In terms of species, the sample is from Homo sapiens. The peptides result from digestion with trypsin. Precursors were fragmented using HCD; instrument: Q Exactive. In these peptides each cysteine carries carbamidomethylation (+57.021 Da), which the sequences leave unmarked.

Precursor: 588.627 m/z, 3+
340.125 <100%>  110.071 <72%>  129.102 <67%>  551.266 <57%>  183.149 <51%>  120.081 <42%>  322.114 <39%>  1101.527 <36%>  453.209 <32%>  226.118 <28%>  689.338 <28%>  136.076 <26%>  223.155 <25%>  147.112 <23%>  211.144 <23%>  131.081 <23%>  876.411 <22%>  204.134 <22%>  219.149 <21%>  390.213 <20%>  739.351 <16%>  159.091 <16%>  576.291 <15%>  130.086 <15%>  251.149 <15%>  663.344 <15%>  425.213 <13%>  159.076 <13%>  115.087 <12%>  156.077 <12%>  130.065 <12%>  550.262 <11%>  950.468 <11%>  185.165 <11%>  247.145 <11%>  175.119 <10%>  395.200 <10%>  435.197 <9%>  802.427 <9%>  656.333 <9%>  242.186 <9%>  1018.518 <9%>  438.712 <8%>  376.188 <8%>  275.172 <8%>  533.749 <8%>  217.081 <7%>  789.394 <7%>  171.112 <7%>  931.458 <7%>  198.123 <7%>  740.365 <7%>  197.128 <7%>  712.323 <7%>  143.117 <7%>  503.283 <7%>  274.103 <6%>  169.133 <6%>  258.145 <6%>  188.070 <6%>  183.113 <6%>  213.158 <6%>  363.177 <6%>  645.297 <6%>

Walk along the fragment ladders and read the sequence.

The precursor sits at m/z 588.627 with charge 3+, so the neutral mass is 1762.859 Da.

The y ions, taken from the C-terminus, build up from water plus a proton (19.018):
y1 147.112: +128.094 = K
y2 204.134: +57.022 = G
y3 390.213: +186.079 = W
y4 576.291: +186.078 = W
y5 739.351: +163.060 = Y
y6 876.411: +137.060 = H
y8 1101.527: +225.116 = a gap consistent with P + Q
Remaining mass between the last y ion and MH+: 662.34 = an unread stretch

b fragments, read from the N-terminus, starting with one proton (1.007):
b(n) 340.125: +339.118 = an unread stretch
b(n) 453.209: +113.084 = L/I
b(n) 550.262: +97.053 = P
b(n) 663.344: +113.082 = L/I

That gives <gap 339.118>LPL<gap 225.116>HYWWGK; these steps do not settle the rest. Mass does not tell L from I, so L stands for either.

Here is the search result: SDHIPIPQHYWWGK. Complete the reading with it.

Gap 339.118 -> SDH (339.118)
Gap 225.116 -> PQ (225.111)
Whole peptide: calculated 1762.858 Da, measured 1762.859.

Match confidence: high
Peaks accounted for: 110.071 = immonium H, 129.102 = y(1)-18, 130.086 = y(1)-17, 136.076 = immonium Y, 147.112 = y(1), 159.091 = immonium W, 183.149 = int IP-28, 198.123 = int PQ-28, 204.134 = y(2), 211.144 = int IP, 223.155 = int HI-28, 226.118 = int PQ, 251.149 = int HI, 322.114 = b(3)-18, 340.125 = b(3), 363.177 = int PQH, 390.213 = y(3), 425.213 = a(4), 435.197 = b(4)-18, 438.712 = y(6)^2+, 453.209 = b(4), 550.262 = b(5), 551.266 = y(8)^2+, 576.291 = y(4), 656.333 = y(10)^2+, 663.344 = b(6), 712.323 = int PQHYW, 739.351 = y(5), 876.411 = y(6), 1101.527 = y(8)